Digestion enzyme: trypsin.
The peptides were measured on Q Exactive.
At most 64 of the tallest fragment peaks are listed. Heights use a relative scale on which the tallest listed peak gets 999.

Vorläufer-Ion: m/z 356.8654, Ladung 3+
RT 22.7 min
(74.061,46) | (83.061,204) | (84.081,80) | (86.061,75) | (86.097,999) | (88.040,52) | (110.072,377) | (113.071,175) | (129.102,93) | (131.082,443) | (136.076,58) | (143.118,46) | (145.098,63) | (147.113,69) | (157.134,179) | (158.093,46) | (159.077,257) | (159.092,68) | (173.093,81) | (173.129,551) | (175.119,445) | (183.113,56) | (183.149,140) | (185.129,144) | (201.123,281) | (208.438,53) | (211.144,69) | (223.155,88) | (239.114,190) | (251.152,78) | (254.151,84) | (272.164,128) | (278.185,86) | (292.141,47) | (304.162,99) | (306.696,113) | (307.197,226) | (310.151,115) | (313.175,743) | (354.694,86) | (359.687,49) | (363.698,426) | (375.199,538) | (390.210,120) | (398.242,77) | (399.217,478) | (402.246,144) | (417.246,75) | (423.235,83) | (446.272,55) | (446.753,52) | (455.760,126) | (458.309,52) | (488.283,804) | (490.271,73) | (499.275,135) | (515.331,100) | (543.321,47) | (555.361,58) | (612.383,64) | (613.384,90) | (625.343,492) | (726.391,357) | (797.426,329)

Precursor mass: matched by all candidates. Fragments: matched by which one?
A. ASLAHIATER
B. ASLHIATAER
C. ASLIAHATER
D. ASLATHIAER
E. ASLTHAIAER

ASLATHIAER, choice D.

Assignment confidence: 99%
Marked peaks: 175.119 y1, 304.162 y2, 375.199 y3, 488.283 y4, 625.343 y5, 313.175 y5²⁺, 726.391 y6, 363.698 y6²⁺, 797.426 y7, 399.217 y7²⁺, 455.760 y8²⁺, 499.275 y9²⁺, 159.077 b2, 272.164 b3, 158.093 y1-NH3, 354.694 y6-H2O²⁺, 390.210 y7-H2O²⁺, 446.753 y8-H2O²⁺, 490.271 y9-H2O²⁺, 254.151 b3-H2O, 131.082 a2, 145.098 int(AT-CO), 157.134 int(LA-CO), 173.093 int(AT), 173.129 int(SL-CO), 183.113 int(SL-H2O), 185.129 int(LA), 201.123 int(SL), 223.155 int(HI-CO), 239.114 int(TH), 251.152 int(HI), 292.141 int(ATH-H2O), 310.151 int(ATH), 423.235 int(LATH), 74.061 Imm-T, 86.097 Imm-L/I, 110.072 Imm-H